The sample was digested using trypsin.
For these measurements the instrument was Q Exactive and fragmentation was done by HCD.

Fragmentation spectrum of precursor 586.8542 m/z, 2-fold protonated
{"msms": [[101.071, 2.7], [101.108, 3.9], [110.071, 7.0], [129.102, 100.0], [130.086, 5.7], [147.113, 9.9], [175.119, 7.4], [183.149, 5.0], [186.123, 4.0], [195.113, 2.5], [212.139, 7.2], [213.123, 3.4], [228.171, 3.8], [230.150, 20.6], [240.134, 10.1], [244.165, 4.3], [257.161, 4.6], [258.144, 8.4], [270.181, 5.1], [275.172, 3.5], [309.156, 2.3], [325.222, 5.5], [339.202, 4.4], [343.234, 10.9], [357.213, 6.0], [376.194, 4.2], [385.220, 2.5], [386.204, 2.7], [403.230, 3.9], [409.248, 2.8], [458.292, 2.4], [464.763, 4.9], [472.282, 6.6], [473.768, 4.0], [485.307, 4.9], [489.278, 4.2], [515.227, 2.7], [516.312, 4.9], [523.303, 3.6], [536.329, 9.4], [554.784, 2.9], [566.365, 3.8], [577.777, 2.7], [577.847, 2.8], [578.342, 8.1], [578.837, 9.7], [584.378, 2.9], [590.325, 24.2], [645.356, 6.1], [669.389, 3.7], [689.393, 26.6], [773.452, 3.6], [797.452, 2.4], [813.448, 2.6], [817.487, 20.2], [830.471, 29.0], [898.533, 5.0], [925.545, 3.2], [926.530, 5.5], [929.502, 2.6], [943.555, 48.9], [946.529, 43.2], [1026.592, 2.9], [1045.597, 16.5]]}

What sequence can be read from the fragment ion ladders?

The neutral mass calculated from the precursor m/z 586.8542 and charge 2+ is 1171.694 Da.

The y series goes from the C-terminus, and its starting value is water plus a proton (19.018):
y1 147.113: +128.095 = K
y2 275.172: +128.059 = Q
y3 403.230: +128.058 = Q
y4 516.312: +113.082 = L/I
y5 645.356: +129.044 = E
y6 773.452: +128.096 = K
y7 830.471: +57.019 = G
y8 943.555: +113.084 = L/I
Going from the last y ion to the whole peptide (MH+): 229.15 = a gap that may be K + T (this step gives no order)

The b ladder begins at 1.007 (a proton) and is read from the N-terminus:
b2 230.150: +229.143 = a gap that may be K + T (this step gives no order)
b3 343.234: +113.084 = L/I
b? 898.533: +555.299 = a gap, not read here
b? 1026.592: +128.059 = Q
Delta mass, final b ion to full peptide (MH+ minus water): 128.10 = K

Combined: <229.143>LGKELQQK. These steps give only the mass of each gap. Mass does not tell L from I, so L stands for either.

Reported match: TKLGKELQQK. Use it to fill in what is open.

229.143 Da is TK, whose residues add up to 229.143.
The whole peptide comes to 1171.692 Da, against 1171.694 measured.

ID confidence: secure, 99%
Marked peaks:
- 101.071: imm. Q
- 101.108: imm. K
- 129.102: y1-H2O+
- 130.086: y1-NH3+
- 147.113: y1+
- 212.139: b2-H2O+
- 213.123: b2-NH3+
- 230.150: b2+
- 257.161: y2-H2O+
- 258.144: y2-NH3+
- 275.172: y2+
- 325.222: b3-H2O+
- 343.234: b3+
- 385.220: y3-H2O+
- 386.204: y3-NH3+
- 403.230: y3+
- 472.282: y8++
- 516.312: y4+
- 536.329: y9++
- 577.847: prec-H2O++
- 578.342: prec-NH3++
- 645.356: y5+
- 773.452: y6+
- 813.448: y7-NH3+
- 830.471: y7+
- 898.533: b8+
- 925.545: y8-H2O+
- 926.530: y8-NH3+
- 943.555: y8+
- 1026.592: b9+